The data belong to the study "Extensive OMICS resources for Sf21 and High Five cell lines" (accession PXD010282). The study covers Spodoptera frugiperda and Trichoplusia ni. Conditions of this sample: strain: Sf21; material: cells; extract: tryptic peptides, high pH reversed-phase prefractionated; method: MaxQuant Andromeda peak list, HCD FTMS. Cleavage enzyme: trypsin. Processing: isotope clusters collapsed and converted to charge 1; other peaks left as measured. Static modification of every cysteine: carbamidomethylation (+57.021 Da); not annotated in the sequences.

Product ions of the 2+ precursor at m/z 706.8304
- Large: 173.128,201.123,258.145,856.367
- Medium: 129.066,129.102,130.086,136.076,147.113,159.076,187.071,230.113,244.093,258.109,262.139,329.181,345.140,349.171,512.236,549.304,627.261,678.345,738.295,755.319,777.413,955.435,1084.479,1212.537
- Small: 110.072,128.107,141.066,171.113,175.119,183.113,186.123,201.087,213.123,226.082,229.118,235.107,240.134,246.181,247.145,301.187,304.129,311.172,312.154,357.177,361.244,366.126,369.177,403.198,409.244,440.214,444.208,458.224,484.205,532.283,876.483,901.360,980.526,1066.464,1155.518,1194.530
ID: SLGAEVTQDYSDK, almost certain
PTMs: none; Molecular formula: C59H93N15O25; Calculated monoisotopic mass: 1411.6467 Da; Organism: Spodoptera frugiperda; Measured neutral mass: 1411.646 Da
Matched peaks:
y1 +K	147.113
y2 +D	262.139
y3 +S	349.171
y4 +Y	512.236
y5 +D	627.261
y6 +Q	755.319
y7 +T	856.367
y8 +V	955.435
y9 +E	1084.479
y10 +A	1155.518
y11 +G	1212.537
b2 +SL	201.123
b3 +G	258.145
b4 +A	329.181
b5 +E	458.224
y1-H2O	129.102
y1-NH3	130.086
y6-NH3	738.295
y9-H2O	1066.464
y11-H2O	1194.530
b2-H2O	183.113
b3-H2O	240.134
b4-H2O	311.172
b5-H2O	440.214
a2	173.128
a4	301.187
int. GA	129.066
int. LG	171.113
int. AE	201.087
int. EV	229.118
int. TQ	230.113
int. QD	244.093
int. GAE	258.109
int. TQD	345.140
int. GAEV	357.177
int. DYS	366.126
int. VTQD	444.208
Imm-Y	136.076